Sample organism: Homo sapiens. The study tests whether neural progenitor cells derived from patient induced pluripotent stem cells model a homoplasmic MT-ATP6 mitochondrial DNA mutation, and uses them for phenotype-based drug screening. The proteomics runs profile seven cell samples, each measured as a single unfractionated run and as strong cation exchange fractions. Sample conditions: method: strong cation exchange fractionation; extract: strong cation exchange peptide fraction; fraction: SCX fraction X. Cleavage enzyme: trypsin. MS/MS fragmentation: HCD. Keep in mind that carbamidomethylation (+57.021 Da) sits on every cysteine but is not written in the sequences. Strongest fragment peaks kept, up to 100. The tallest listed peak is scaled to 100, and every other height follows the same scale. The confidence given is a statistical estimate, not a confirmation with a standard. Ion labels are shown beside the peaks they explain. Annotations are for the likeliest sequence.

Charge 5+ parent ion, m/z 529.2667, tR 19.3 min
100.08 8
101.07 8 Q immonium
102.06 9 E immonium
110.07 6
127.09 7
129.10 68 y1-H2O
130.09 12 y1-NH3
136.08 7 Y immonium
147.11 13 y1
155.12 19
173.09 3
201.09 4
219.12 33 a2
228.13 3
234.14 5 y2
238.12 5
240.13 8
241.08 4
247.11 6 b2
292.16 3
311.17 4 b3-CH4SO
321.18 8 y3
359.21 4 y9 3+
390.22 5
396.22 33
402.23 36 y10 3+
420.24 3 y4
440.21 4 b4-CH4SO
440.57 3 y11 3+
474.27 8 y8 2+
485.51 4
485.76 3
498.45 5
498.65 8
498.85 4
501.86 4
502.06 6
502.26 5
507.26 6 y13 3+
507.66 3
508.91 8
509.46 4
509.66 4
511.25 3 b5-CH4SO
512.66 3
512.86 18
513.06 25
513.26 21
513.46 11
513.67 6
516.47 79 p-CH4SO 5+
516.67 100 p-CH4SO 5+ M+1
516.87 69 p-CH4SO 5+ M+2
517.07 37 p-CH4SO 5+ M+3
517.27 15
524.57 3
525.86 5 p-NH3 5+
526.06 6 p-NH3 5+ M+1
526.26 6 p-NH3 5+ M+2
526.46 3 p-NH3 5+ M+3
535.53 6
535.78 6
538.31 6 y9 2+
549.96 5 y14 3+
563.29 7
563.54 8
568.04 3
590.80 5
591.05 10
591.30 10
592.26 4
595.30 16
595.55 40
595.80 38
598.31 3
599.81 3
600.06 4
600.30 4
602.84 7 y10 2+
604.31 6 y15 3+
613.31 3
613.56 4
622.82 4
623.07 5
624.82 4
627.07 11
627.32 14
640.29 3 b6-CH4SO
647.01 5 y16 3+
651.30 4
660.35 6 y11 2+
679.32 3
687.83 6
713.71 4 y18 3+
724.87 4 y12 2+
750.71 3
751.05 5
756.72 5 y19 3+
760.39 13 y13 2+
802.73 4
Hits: {"M(ox)VQEAEKYKAEDEKQRDKVSSK": "very high, 99%"}
PTMs: oxidation on M1
Molecular formula: C110H184N32O41S
Precursor error: -1.7 ppm
Bonds covered: 16 of 21
Neutral mass: 2641.297 Da